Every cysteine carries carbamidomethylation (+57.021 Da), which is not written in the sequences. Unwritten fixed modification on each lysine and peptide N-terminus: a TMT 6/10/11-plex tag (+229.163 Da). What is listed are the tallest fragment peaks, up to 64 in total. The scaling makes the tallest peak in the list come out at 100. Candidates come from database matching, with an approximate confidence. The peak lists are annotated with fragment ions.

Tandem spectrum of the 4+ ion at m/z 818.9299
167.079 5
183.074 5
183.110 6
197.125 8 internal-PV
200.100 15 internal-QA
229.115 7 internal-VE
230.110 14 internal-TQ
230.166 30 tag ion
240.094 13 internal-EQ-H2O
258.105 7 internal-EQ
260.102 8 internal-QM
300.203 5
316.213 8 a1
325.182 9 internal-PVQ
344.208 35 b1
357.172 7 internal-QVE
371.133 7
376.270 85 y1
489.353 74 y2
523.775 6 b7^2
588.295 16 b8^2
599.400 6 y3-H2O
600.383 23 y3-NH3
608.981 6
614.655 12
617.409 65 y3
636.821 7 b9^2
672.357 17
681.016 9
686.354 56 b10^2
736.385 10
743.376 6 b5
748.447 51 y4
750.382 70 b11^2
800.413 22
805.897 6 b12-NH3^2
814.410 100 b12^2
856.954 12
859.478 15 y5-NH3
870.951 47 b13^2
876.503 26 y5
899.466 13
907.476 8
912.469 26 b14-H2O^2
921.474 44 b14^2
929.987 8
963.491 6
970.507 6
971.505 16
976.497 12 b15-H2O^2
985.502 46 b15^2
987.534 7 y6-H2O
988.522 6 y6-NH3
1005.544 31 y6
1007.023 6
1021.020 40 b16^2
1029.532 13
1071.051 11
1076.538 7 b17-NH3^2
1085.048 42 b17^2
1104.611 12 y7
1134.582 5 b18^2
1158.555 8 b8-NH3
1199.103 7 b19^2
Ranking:
- NPSTNFREPVQQLTQAQVEQMQLK [0.99]
Modifications: only the fixed ones | Chemical formula: C136[13C]8H236N38[15N]2O44S | Calculated mass: 3271.7389 Da | Precursor mass error: -14.8 ppm | Bonds covered: 19 of 23 | From protein: Spermidine synthase (Srm, Q64674) | Protein positions: 254-277 | Taxon: Mus musculus | Residues the ladder does not order: P2-N5, F6-R7

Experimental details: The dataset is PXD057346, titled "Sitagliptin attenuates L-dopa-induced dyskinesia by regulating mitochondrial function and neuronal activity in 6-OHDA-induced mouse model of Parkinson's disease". Source organism: Mus musculus. Sample conditions: run type: fraction series; material: striatum; mixed conditions: vehicle + L-dopa and sitagliptin + L-dopa; fraction: fraction 07. enzyme=trypsin. Peptides were fragmented with HCD and the spectra were recorded on Orbitrap Exploris 240.